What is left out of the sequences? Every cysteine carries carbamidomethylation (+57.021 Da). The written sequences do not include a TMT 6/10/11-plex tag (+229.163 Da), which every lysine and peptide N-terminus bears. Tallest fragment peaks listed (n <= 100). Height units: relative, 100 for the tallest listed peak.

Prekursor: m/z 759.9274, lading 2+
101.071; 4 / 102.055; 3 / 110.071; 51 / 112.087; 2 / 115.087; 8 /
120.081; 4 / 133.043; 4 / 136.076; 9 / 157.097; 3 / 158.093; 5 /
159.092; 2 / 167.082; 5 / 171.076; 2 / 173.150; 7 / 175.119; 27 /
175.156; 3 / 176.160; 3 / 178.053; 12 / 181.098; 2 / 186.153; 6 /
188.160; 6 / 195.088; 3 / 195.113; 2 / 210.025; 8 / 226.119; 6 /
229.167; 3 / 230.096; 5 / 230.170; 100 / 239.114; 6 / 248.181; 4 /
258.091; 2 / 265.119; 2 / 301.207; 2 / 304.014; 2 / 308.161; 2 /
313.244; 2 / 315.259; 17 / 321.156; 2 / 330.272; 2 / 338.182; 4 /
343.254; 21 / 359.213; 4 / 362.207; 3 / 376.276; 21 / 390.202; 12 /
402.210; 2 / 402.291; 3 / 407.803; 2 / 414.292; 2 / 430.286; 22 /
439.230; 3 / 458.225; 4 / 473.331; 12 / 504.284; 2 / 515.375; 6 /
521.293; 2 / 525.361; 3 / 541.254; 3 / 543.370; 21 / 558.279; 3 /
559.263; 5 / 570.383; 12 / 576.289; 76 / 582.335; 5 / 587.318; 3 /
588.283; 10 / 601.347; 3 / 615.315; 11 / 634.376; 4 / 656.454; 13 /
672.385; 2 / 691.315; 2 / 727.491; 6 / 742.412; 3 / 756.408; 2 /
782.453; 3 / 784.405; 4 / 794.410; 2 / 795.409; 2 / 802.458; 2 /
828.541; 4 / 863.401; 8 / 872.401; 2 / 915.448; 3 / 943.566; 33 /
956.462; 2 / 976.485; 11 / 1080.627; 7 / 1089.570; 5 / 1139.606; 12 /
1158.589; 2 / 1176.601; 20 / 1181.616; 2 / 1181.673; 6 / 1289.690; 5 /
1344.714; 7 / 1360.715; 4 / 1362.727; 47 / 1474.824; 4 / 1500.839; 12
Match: LSIIATDHTYR
Certainty: very strong
Not ruled out: nothing close
PTMs: only the fixed ones | Calculated mass: 1517.8405 Da | Share of listed intensity explained: 59% | Bond coverage: 10 of 10 | Protein match: Collagen alpha-1(VI) chain (COL6A1, P12109) | Position in protein: 200-210 | Organism: Homo sapiens | Residues the ladder does not order: none
What each peak is: 110.071 Imm-H, 112.087 Imm-R-17, 136.076 Imm-Y, 158.093 y1-17, 175.119 y1, 230.170 cleaved tag, 239.114 internal HT, 265.119 internal TY, 315.259 a1, 321.156 y2-17, 338.182 y2, 343.254 b1, 402.291 a2, 430.286 b2, 439.230 y3, 515.375 a3, 525.361 b3-18, 543.370 b3, 558.279 y4-18, 559.263 y4-17, 576.289 y4, 582.335 b9-18^2, 656.454 b4, 691.315 y5, 727.491 b5, 828.541 b6, 863.401 y7, 943.566 b7, 976.485 y8, 1080.627 b8, 1089.570 y9, 1158.589 y10-18, 1176.601 y10, 1181.673 b9

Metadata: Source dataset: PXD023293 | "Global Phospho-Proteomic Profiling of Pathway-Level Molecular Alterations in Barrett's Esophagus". Material from Homo sapiens was analysed. Experimental condition: material: esophageal biopsy; multiplexed: Barrett's esophagus, paired adjacent normal and non-Barrett's control biopsies. Proteolysis was carried out with trypsin. For these measurements the instrument was Q Exactive HF-X. The software merged each recognised isotope cluster into one peak at charge 1.